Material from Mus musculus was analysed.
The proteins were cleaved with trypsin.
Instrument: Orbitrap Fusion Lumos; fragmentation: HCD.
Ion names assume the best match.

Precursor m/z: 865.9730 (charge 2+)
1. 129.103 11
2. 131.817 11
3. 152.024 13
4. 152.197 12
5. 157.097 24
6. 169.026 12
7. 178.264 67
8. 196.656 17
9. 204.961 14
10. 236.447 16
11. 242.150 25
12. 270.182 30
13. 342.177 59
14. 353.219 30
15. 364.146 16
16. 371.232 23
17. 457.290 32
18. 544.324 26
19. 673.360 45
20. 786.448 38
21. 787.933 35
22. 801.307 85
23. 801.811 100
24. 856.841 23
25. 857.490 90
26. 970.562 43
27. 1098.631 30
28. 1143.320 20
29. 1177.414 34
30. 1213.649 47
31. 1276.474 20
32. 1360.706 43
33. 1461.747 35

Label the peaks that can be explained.
457.29 = y4 | 544.32 = y5 +S | 673.36 = y6 +E | 786.45 = y7 +L | 857.49 = y8 +A | 970.56 = y9 +L | 1098.63 = y10 +Q | 1213.65 = y11 +D | 1360.71 = y12 +F | 1461.75 = y13 +T | 787.93 = y14 2+ +L | 157.10 = b1 +(carb)-I | 270.18 = b2 +L | 371.23 = b3 +T | 353.22 = b3-H2O | 129.10 = a1 | 242.15 = int. QL

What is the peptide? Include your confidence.
(carb)-ILTFDQLALESPKGR [0.85]; else other [0.15]

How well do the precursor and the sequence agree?
The error is -2.8 ppm relative to the theoretical m/z of 865.9754.

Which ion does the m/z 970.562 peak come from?
m/z: 970.562 | Ion: y9 | Description: the last 9 residues (LALESPKGR), charge 1+

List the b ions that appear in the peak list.
b1, b2 and b3.

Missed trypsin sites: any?
After K13; 1 in total.